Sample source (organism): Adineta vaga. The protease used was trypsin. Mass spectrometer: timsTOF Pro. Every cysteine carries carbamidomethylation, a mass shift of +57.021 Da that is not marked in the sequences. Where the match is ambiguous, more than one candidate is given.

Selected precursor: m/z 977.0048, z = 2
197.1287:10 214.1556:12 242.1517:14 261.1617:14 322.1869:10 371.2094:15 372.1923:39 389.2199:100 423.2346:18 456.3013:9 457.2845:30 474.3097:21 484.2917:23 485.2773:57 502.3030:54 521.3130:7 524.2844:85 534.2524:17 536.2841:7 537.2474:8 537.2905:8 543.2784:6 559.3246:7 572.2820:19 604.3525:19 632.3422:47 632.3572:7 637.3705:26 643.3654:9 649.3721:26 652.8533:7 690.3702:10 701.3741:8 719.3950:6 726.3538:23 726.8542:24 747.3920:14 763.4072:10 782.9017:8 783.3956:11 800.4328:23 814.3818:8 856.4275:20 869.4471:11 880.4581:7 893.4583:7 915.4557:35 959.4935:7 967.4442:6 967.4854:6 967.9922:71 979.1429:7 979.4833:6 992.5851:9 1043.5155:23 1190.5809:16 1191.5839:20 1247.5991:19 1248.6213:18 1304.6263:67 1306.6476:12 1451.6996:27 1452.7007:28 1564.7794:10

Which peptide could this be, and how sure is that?
QLFLFGGFQDYITTFR (confidence 0.99)

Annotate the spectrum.
ion	m/z
a2	214.16
b2	242.15
internal LF	261.16
y2	322.19
b3-H2O	371.21
b3-NH3	372.19
b3	389.22
y3	423.23
a4	474.31
b4-H2O	484.29
b4-NH3	485.28
b4	502.30
internal LFLF	521.31
y4	524.28
b5-NH3	632.34
y5	637.37
b5	649.37
y12²⁺	726.35
y12²⁺+i	726.85
b7	763.41
y13²⁺	782.90
y6-NH3	783.40
y6	800.43
y14²⁺	856.43
b8-NH3	893.46
y7	915.46
precursor-H2O²⁺	967.99
y8	1043.52
y9	1190.58
y9+i	1191.58
y10	1247.60
y11	1304.63
y12	1451.70
y12+i	1452.70
y13	1564.78

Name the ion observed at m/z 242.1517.
The peak at m/z 242.1517 is assigned to b2, which represents the first 2 residues (QL), charge 1+.